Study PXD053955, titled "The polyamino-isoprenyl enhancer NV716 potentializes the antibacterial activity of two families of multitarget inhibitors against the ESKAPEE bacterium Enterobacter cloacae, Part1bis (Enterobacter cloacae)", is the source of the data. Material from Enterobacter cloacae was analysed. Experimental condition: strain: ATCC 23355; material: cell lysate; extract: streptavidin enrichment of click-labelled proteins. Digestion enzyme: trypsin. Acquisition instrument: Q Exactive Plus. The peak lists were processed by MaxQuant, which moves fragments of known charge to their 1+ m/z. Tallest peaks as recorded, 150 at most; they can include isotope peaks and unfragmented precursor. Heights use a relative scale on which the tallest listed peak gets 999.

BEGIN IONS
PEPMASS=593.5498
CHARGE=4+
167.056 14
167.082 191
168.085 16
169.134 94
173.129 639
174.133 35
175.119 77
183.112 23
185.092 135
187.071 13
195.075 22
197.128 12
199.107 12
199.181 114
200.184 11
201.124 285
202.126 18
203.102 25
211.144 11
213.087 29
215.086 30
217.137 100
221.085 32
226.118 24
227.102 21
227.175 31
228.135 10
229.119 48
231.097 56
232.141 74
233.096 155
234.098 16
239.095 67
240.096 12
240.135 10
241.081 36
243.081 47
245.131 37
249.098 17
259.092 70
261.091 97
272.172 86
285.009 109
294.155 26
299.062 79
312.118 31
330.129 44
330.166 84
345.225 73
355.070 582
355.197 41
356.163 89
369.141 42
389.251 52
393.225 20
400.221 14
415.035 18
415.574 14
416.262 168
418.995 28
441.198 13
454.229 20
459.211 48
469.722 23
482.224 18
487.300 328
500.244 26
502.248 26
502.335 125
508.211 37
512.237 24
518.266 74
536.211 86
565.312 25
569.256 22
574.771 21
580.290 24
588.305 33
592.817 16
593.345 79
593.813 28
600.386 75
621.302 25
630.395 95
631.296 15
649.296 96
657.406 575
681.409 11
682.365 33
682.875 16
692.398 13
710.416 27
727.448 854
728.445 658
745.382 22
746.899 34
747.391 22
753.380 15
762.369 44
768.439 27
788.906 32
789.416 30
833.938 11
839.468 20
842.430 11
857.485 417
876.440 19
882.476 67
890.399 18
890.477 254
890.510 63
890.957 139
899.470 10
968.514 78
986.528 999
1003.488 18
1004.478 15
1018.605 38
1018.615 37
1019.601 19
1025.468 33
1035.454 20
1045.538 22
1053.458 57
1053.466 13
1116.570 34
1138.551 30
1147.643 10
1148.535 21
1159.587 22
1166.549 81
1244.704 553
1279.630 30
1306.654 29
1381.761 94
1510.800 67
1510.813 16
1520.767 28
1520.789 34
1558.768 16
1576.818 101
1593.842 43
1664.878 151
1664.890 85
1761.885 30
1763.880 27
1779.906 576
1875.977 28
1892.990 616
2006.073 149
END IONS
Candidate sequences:
- IMYALADEQTGC(+57.02)RFSVALGLR (long shot)
Neutral mass: 2370.170 Da
What each peak is: 1892.990 (y17), 1779.906 (y16), 1576.818 (y14-NH3), 217.137 (a2), 175.119 (y1), 345.225 (y3), 1593.842 (y14), 1018.615 (y9), 245.131 (b2), 788.906 (y14-NH3++), 1761.885 (y16-H2O), 1875.977 (y17-NH3), 753.380 (y20+++)